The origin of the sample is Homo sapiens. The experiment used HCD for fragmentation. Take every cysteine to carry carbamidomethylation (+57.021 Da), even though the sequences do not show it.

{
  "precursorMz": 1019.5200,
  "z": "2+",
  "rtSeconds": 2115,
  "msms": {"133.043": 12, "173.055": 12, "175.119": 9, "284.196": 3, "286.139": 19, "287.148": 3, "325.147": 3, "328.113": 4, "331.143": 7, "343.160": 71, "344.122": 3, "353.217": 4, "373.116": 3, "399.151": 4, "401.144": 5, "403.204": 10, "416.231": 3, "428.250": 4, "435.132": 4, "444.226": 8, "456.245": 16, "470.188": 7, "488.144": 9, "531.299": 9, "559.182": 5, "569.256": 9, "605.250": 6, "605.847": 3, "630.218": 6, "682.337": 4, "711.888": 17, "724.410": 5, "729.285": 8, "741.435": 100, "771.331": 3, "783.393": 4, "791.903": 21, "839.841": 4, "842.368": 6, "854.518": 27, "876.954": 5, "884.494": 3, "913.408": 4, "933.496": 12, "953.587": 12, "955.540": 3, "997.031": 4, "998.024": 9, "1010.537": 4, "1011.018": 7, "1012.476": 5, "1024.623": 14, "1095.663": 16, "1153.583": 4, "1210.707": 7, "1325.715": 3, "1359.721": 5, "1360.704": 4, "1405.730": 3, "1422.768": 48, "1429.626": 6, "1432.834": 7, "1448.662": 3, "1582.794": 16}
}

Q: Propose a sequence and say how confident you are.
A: (carb)-ELGICPDDAAVIPIKNNR [confident, 99%]

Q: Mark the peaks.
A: 741.435 [y6] | 343.160 [b3] | 1422.768 [y13] | 854.518 [y7] | 791.903 [y14²⁺] | 286.139 [b2] | 711.888 [y13²⁺] | 456.245 [b4] | 1095.663 [y10] | 1582.794 [y14] | 1024.623 [y9] | 933.496 [y17²⁺] | 953.587 [y8] | 173.055 [b1] | 133.043 [imm(C(cam))] | 403.204 [y3] | 531.299 [y4] | 488.144 [int CPDD] | 175.119 [y1] | 569.256 [int PDDAAV] | 444.226 [int LGIC] | 331.143 [int GIC] | 470.188 [int PDDAA] | 876.954 [y16²⁺] | 724.410 [y6-NH3] | 328.113 [int PDD] | 783.393 [y14-NH3²⁺] | 399.151 [int PDDA] | 428.250 [a4] | 1325.715 [y12] | 373.116 [int CPD] | 325.147 [b3-H2O] | 284.196 [int LGI] | 1405.730 [y13-NH3] | 605.847 [y11²⁺]